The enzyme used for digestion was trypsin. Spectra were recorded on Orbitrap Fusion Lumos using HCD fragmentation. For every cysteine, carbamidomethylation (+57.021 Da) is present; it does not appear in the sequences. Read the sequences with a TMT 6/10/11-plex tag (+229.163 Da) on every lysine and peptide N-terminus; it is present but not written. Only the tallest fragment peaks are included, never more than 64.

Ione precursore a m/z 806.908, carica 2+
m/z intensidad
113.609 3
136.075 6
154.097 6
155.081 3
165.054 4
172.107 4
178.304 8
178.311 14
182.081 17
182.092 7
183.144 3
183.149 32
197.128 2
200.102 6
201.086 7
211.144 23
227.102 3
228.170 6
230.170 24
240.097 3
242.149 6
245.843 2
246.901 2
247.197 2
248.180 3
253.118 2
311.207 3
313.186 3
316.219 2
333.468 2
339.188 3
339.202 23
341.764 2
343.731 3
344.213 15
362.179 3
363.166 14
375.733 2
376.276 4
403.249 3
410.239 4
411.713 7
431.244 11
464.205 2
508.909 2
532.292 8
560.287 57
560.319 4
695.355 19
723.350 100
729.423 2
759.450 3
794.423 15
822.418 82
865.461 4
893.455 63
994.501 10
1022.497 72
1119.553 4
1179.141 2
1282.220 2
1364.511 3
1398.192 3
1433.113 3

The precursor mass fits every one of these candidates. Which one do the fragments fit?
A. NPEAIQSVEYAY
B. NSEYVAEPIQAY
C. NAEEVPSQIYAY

NSEYVAEPIQAY, candidate B. How many b and y ions does each candidate match? 3 for A, 10 for B and 3 for C.

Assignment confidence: secure, 99%
Peak annotations: 182.08 y1, 253.12 y2, 344.21 b1, 431.24 b2, 560.29 b3, 723.35 b4, 822.42 b5, 893.46 b6, 1022.50 b7, 1119.55 b8, 363.17 y3-H2O, 316.22 a1, 403.25 a2, 532.29 a3, 695.36 a4, 794.42 a5, 865.46 a6, 994.50 a7, 172.11 int. QA-CO, 183.15 int. PI-CO, 200.10 int. QA, 201.09 int. AE, 211.14 int. PI, 227.10 int. EP, 242.15 int. IQ, 313.19 int. IQA, 339.20 int. PIQ, 410.24 int. PIQA, 136.08 imm Y, 230.17 intact tag